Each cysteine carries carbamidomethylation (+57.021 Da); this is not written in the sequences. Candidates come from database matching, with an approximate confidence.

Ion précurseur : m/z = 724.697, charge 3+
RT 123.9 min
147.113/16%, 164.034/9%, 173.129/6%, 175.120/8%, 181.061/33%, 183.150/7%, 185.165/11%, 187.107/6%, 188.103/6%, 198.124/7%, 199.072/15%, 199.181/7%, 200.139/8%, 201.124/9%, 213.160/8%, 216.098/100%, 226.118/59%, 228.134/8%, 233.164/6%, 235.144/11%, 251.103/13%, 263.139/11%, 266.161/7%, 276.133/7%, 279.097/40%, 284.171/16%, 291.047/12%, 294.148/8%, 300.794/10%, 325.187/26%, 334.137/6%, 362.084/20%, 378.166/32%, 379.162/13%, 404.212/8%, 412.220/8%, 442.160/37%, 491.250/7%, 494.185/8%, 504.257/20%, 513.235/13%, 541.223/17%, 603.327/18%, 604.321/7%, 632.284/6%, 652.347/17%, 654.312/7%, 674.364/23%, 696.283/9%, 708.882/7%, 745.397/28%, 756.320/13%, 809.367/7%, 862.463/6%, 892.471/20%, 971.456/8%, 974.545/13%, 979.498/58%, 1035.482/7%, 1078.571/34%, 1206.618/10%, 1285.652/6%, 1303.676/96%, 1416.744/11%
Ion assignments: {"b2": 216.10, "y12": 1303.68, "internal PQ": 226.12, "y9": 979.50, "internal YD": 279.10, "internal YDY": 442.16, "y10": 1078.57, "internal DYV": 378.17, "y7": 745.40, "internal PQV": 325.19, "y6": 674.36, "y4": 504.26, "y8": 892.47, "y5": 603.33, "y12²⁺": 652.35, "y2": 284.17, "y1": 147.11, "b2-NH3": 199.07, "b6": 756.32, "internal YD-CO": 251.10, "b3": 379.16, "y13": 1416.74, "internal YV": 263.14, "internal VL-CO": 185.17, "internal YV-CO": 235.14, "y11": 1206.62, "b4": 494.19, "internal QV-CO": 200.14, "internal PQVS": 412.22, "internal VL": 213.16, "internal QV": 228.13, "y2-H2O": 266.16, "internal DYVL": 491.25, "y13²⁺": 708.88, "internal PQ-CO": 198.12, "internal VS": 187.11, "y12-H2O": 1285.65, "a2": 188.10}
ID: SQYDYVLPQVSFAAVGYHK
Probability: 99%
Molecular formula: C102H146N24O29; Matched intensity: 77%; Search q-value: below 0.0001; Protein's organism: Rattus norvegicus; Precursor neutral mass: 2171.069 Da; Order taken from the database: S1-Q2, Y5-V6, G16-Y17

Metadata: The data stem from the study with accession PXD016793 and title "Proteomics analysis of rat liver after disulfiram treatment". Taxonomy: Rattus norvegicus. Proteins were cut into peptides with trypsin. Mass spectrometer: Q Exactive. Fragmentation method: HCD.